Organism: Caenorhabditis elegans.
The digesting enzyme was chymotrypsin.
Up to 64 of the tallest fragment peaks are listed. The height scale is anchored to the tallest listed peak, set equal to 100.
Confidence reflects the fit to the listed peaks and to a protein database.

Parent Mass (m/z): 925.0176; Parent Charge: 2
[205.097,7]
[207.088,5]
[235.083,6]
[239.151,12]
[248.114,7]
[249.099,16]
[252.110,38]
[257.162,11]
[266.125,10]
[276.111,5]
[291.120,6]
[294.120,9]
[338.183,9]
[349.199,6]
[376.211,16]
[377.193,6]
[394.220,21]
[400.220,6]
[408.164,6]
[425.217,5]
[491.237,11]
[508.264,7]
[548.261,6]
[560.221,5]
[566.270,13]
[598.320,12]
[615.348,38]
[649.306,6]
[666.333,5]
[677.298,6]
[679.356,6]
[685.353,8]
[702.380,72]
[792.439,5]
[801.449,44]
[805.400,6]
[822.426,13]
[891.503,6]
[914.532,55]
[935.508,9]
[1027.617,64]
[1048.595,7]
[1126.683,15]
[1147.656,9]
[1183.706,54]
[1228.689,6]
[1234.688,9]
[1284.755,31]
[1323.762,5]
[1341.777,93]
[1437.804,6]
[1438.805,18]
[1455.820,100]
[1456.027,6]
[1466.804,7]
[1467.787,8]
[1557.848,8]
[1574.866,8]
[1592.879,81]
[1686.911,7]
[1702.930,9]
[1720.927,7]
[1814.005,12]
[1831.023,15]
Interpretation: KQHNGTGVIIVSPTREL
Estimated confidence: 99%
Next best: none
Modified residues: none | Elemental formula: C80H137N25O25 | Calculated mass: 1848.0217 Da | Mass error: -0.6 ppm | Explained intensity: 83% | Source protein: ATP-dependent RNA helicase (B0511.6, O61815) | Position in protein: 136-152 | Order not fixed by the main ion series: P13-L17
Peak labels:
[205.097,7] = none
[207.088,5] = none
[235.083,6] = none
[239.151,12] = b2-18
[248.114,7] = none
[249.099,16] = none
[252.110,38] = internal HN
[257.162,11] = b2
[266.125,10] = internal QH
[276.111,5] = none
[291.120,6] = none
[294.120,9] = none
[338.183,9] = none
[349.199,6] = none
[376.211,16] = b3-18
[377.193,6] = b3-17
[394.220,21] = b3
[400.220,6] = y3-17
[408.164,6] = none
[425.217,5] = none
[491.237,11] = b4-17
[508.264,7] = b4
[548.261,6] = b5-17
[560.221,5] = none
[566.270,13] = none
[598.320,12] = y5-17
[615.348,38] = y5
[649.306,6] = b6-17
[666.333,5] = b6
[677.298,6] = none
[679.356,6] = none
[685.353,8] = y6-17
[702.380,72] = y6
[792.439,5] = none
[801.449,44] = y7
[805.400,6] = b8-17
[822.426,13] = b8
[891.503,6] = none
[914.532,55] = y8
[935.508,9] = b9
[1027.617,64] = y9
[1048.595,7] = b10
[1126.683,15] = y10
[1147.656,9] = b11
[1183.706,54] = y11
[1228.689,6] = none
[1234.688,9] = b12
[1284.755,31] = y12
[1323.762,5] = y13-18
[1341.777,93] = y13
[1437.804,6] = y14-18
[1438.805,18] = y14-17
[1455.820,100] = y14
[1456.027,6] = none
[1466.804,7] = none
[1467.787,8] = none
[1557.848,8] = none
[1574.866,8] = y15-18
[1592.879,81] = y15
[1686.911,7] = none
[1702.930,9] = y16-18
[1720.927,7] = y16
[1814.005,12] = none
[1831.023,15] = none